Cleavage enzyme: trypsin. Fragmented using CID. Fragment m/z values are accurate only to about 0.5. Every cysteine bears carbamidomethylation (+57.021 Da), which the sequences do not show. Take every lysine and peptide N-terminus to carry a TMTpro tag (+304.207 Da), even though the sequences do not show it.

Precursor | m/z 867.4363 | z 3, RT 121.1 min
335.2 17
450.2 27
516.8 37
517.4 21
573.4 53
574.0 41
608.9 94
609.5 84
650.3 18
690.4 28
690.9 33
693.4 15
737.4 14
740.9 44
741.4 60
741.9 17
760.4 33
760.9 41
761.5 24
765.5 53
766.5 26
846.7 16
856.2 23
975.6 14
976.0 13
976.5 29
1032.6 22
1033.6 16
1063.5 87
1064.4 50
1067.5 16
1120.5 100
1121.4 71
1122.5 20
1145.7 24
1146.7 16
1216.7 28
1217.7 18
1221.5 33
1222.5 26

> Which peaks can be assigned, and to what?
335.2 -> y(2) +CR, 450.2 -> y(3) +D, 650.3 -> y(5) +SI, 1063.5 -> y(9), 1120.5 -> y(10) +G, 1221.5 -> y(11) +T, 765.5 -> b(4), 975.6 -> b(6) +PL, 1032.6 -> b(7) +G, 516.8 -> b(7)^2, 1145.7 -> b(8) +L, 573.4 -> b(8)^2, 1216.7 -> b(9) +A, 608.9 -> b(9)^2, 690.4 -> b(10)^2 +Y, 741.4 -> b(11)^2 +T, 976.5 -> b(16)^2, 760.4 -> b(12)-H2O^2, 737.4 -> y(6) or a(4), 1067.5 -> b(18)-H2O^2 or b(18)-NH3^2, 766.5 -> b(4) iso1, 1033.6 -> b(7) iso1, 1064.4 -> y(9) iso1, 1121.4 -> y(10) iso1, 1146.7 -> b(8) iso1, 1217.7 -> b(9) iso1, 1222.5 -> y(11) iso1

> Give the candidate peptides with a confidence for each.
AFLEPLGLAYTGPDNSSIDCR, very strong, 99%